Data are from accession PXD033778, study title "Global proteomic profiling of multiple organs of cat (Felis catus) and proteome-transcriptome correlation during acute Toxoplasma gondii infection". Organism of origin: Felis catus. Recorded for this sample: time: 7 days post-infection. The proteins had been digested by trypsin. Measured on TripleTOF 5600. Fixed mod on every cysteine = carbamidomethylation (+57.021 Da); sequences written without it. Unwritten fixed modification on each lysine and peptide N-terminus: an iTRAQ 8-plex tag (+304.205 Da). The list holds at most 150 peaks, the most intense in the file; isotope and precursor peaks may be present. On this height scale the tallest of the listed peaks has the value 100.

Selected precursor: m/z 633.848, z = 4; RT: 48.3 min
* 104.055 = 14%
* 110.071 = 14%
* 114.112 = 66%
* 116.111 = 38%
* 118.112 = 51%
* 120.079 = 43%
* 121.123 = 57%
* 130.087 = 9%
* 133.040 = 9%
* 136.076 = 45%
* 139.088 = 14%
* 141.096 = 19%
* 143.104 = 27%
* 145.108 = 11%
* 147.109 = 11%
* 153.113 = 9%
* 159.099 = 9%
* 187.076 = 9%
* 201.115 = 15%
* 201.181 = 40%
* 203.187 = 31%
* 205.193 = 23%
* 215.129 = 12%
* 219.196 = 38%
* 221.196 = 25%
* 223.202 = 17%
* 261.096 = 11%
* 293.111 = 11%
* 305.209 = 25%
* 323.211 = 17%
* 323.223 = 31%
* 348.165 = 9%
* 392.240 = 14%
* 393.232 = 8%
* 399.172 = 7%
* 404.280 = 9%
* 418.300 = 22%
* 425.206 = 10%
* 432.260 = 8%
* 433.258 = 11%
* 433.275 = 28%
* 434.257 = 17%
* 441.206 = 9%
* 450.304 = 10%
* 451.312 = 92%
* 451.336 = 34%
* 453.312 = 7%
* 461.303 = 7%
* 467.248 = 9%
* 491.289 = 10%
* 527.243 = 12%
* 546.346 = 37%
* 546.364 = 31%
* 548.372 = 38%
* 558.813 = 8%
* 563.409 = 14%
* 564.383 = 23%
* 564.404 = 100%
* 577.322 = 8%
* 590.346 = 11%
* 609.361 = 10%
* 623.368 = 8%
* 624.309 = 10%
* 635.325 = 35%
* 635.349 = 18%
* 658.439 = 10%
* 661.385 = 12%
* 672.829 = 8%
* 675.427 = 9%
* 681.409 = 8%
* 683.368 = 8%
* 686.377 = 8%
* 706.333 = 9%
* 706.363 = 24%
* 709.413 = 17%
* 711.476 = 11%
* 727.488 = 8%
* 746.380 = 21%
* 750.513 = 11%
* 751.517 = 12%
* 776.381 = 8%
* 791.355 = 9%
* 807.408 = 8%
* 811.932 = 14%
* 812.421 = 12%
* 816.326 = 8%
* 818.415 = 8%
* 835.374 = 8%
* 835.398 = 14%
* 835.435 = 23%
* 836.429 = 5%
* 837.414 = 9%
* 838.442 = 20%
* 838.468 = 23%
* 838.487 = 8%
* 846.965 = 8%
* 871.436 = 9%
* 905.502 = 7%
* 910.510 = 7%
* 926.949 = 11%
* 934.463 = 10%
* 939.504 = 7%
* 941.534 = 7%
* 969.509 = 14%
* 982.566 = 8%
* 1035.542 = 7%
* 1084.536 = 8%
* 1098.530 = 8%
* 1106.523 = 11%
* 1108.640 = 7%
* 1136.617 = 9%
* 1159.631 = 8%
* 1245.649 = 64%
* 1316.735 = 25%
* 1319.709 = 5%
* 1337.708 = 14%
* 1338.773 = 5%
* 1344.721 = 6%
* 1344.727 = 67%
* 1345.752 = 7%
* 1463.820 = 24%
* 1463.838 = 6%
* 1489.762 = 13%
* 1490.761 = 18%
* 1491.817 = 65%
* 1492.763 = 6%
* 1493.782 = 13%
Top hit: ELNARPMEVFMCSVLK
P(correct): 99%
Runners-up: n/a
Modified residues: only the fixed ones
Matched intensity: 29%
Cleavages seen: 10 of 15
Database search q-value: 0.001
Neutral mass: 2531.363 Da
Fragment ions:
m/z 104.06: immonium M
m/z 114.11: reporter ion
m/z 116.11: reporter ion
m/z 118.11: reporter ion
m/z 434.26: b1
m/z 451.31: y1
m/z 558.81: b7^2
m/z 564.40: y2
m/z 661.39: b3
m/z 750.51: y4
m/z 811.93: b11^2
m/z 926.95: b13-NH3^2
m/z 1245.65: b8
m/z 1316.74: a9
m/z 1344.73: b9
m/z 1491.82: b10